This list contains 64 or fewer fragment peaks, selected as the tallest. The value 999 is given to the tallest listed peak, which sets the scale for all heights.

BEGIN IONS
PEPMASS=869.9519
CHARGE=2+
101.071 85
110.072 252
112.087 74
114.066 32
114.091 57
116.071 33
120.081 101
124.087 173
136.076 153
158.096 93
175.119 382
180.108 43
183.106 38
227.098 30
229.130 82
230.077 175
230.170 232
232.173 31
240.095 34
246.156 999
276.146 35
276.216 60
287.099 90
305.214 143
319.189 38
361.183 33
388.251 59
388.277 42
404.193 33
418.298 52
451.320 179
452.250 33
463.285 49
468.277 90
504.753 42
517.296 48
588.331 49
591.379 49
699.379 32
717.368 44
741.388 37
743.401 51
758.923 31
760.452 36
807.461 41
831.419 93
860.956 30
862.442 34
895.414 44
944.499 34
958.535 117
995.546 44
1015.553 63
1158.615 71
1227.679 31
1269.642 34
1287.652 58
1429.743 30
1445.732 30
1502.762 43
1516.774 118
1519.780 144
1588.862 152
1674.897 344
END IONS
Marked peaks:
m/z 175.119: y1 +R
m/z 246.156: y2 +A
m/z 361.183: y3 +D
m/z 958.535: y9
m/z 1158.615: y11 +AE
m/z 1287.652: y12 +E
m/z 452.250: b1 +[TMTpro]-M[Oxidation]
m/z 895.414: b5
m/z 229.130: y2-NH3
m/z 1269.642: y12-H2O
m/z 517.296: b2-CH4SO
m/z 588.331: b3-CH4SO
m/z 831.419: b5-CH4SO
m/z 944.499: b6-CH4SO
m/z 1429.743: b11-CH4SO
m/z 112.087: immonium R-NH3
m/z 305.214: whole tag
Plausible peptides:
- [TMTpro]-M[Oxidation]EAENLASVIDAR (very high, 99%)
Calculated mass: 1737.8892 Da | Precursor mass error: +0.0 ppm | Share of listed intensity explained: 39% | Cleavages seen: 7 of 12 | From protein: U3 small nucleolar RNA-associated protein 25 homolog (UTP25, Q68CQ4) | Position in protein: 582-594

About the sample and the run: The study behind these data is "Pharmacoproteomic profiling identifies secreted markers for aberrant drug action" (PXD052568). Organism of origin: Homo sapiens. Recorded for this sample: strain: HepaRG. The enzyme used for digestion was trypsin.